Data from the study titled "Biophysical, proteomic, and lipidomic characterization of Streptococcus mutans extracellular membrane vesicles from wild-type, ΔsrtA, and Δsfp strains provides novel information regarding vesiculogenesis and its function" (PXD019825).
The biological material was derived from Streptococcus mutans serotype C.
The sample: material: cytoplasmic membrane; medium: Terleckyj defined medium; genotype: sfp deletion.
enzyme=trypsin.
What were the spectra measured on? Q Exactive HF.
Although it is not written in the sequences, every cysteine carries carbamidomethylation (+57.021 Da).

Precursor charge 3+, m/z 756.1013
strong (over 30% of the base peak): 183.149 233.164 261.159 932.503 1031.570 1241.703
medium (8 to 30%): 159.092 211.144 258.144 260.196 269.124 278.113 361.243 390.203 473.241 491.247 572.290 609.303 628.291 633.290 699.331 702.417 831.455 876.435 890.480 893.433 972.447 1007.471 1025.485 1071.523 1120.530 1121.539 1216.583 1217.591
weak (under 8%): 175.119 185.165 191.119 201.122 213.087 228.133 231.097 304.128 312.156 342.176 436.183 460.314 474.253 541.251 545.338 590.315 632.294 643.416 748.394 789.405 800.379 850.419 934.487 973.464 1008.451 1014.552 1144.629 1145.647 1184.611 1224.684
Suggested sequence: FLLLPKDPNDDKNIILEIR
Posterior probability: 60%
Competing matches: something else [40%]
Measured neutral mass: 2265.282 Da
Fragment ions:
y1: 175.119
a2: 233.164
b2: 261.159
y5: 643.416
y15^2+: 890.480
Likely interfering peptide: FIETVGTYNPLVTENQVTLK, 3+, precursor 756.07. Ions: y2 260.196, y3 361.243, b3 390.203, y4 460.314, b4 491.247, b5 590.315, y6 702.417, y7 831.455, y8 932.503, y9 1031.570, y11 1241.703